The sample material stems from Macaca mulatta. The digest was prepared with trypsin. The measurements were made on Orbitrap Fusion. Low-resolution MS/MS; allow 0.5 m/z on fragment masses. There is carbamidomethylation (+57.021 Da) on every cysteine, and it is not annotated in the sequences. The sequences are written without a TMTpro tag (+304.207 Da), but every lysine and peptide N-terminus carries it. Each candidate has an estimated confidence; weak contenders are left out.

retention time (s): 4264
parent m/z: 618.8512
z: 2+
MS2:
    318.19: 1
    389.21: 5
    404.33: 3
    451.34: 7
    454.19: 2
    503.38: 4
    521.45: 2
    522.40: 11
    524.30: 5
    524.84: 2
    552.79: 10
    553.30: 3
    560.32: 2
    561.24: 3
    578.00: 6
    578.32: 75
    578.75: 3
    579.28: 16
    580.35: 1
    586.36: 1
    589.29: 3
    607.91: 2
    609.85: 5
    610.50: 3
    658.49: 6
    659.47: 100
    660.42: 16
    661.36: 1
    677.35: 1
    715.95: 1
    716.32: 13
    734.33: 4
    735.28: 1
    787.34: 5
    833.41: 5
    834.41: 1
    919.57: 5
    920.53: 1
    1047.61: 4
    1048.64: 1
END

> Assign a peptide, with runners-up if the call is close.
VVGVPYQGN
Estimated confidence: high

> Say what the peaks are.
318.19 [y3]; 404.33 [b1]; 503.38 [b2]; 561.24 [y5-NH3]; 578.32 [y5]; 609.85 [precursor-H2O^2]; 659.47 [b4]; 660.42 [b4 13C]; 716.32 [y7-H2O]; 734.33 [y7]; 735.28 [y7 13C]; 833.41 [y8]; 834.41 [y8 13C]; 919.57 [b6]; 920.53 [b6 13C]; 1047.61 [b7]; 1048.64 [b7 13C]

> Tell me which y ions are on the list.
y3, y5, y7 and y8.

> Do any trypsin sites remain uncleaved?
No missed cleavages.

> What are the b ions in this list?
b1, b2, b4, b6 and b7.

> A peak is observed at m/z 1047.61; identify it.
The annotation at m/z 1047.61 is b7, which stands for the first 7 residues (VVGVPYQ), charge 1+.